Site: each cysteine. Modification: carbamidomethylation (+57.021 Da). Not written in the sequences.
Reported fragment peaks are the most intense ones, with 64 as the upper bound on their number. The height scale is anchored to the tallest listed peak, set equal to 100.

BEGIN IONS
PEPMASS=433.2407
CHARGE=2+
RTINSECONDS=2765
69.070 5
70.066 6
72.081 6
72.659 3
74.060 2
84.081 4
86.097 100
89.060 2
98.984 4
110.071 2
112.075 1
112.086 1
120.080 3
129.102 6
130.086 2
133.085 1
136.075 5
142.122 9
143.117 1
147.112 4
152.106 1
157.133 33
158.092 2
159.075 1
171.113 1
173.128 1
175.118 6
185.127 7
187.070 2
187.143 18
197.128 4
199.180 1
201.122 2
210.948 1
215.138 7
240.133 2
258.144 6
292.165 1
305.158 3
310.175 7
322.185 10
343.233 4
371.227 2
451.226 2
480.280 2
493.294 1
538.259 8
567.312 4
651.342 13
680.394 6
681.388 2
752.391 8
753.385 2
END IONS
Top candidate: ITLSEFR
Probability: 0.99
Chemical formula: C39H64N10O12 | Monoisotopic mass: 864.4705 Da | Error: -4.2 ppm | Share of listed intensity explained: 56% | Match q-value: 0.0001 | Species: Nitrospira moscoviensis | Order not shown by the fragments: none
Labelled peaks: 74.060 = imm T | 86.097 = imm L/I | 112.086 = imm R-NH3 | 120.080 = imm F | 158.092 = y1-NH3 | 173.128 = int(LS-CO) | 175.118 = y1 | 187.143 = a2 | 197.128 = b2-H2O | 201.122 = int(LS) | 215.138 = b2 | 305.158 = y2-NH3 | 322.185 = y2 | 451.226 = y3 | 538.259 = y4 | 651.342 = y5 | 752.391 = y6

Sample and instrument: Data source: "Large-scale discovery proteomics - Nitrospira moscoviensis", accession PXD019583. Origin (species): Nitrospira moscoviensis. Conditions of this sample: run type: fraction series; strain: M-1; genome: NZ_CP011801.1; material: cells; medium: NOB mineral salts medium with nitrite; setting: membrane bioreactor, steady state; extract: soluble protein fraction, high pH reversed-phase fractionated; fraction: high pH fraction 4. Digest: trypsin. Instrument: Q Exactive.